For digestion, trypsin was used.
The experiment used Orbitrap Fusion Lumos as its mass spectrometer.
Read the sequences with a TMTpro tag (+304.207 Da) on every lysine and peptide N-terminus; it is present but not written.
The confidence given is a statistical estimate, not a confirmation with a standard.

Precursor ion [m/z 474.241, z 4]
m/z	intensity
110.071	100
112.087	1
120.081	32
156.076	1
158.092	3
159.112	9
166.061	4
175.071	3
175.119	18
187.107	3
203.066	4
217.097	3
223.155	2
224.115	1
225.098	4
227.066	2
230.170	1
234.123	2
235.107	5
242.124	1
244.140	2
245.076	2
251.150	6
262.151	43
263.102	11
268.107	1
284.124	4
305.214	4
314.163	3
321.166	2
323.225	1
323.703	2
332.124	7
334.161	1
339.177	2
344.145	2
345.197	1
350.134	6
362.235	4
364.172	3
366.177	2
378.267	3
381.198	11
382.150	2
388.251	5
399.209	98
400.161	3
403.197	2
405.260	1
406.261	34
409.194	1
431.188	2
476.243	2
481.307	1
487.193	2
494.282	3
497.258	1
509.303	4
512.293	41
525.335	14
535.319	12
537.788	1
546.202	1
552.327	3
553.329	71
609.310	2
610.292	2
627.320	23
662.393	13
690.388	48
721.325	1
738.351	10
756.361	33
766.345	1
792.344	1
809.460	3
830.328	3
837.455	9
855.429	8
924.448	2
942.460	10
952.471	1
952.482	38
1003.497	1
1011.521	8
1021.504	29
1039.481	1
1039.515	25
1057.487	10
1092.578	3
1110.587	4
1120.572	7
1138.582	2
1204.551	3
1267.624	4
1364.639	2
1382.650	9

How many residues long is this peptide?
Its length is 13 residues.

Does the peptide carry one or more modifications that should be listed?
Nope.

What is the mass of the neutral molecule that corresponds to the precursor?
First m/z − 1.00728, then × 4: 1892.935 Da.

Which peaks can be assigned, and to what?
175.12,y1 +R
262.15,y2 +S
399.21,y3 +H
512.29,y4 +I
627.32,y5 +D
314.16,y5^2+
756.36,y6 +E
855.43,y7 +V
942.46,y8 +S
1057.49,y9 +D
1204.55,y10 +F
406.26,b1 +T
553.33,b2 +F
690.39,b3 +H
837.46,b4 +F
952.48,b5 +D
1039.52,b6 +S
1138.58,b7 +V
1267.62,b8 +E
1382.65,b9 +D
158.09,y1-17
244.14,y2-18
381.20,y3-18
494.28,y4-18
609.31,y5-18
610.29,y5-17
738.35,y6-18
924.45,y8-18
1039.48,y9-18
535.32,b2-18
1021.50,b6-18
1120.57,b7-18
1364.64,b9-18
378.27,a1
525.34,a2
662.39,a3
809.46,a4
1011.52,a6
1110.59,a7
159.11,int. SV-28
175.07,int. DS-28
187.11,int. SV
203.07,int. DS
223.16,int. IH-28
225.10,int. HS
227.07,int. ED-18
235.11,int. FD-28
245.08,int. ED
251.15,int. IH
263.10,int. FD
332.12,int. FDS-18
344.15,int. VED
350.13,int. FDS
366.18,int. DIH
400.16,int. HFD
487.19,int. HFDS
110.07,imm. H
112.09,imm. R-17
120.08,imm. F
305.21,cleaved tag

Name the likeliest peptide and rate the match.
TFHFDSVEDIHSR - very strong, 99%

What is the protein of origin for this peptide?
Leukocyte elastase inhibitor A (Serpinb1a, Q9D154), residues 57 to 69.

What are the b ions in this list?
b1, b2, b3, b4, b5, b6, b7, b8 and b9.

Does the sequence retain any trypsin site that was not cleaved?
Count: 0.

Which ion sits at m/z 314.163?
The identity of the m/z 314.163 peak is y5^2+: the last 5 residues (DIHSR), charge 2+.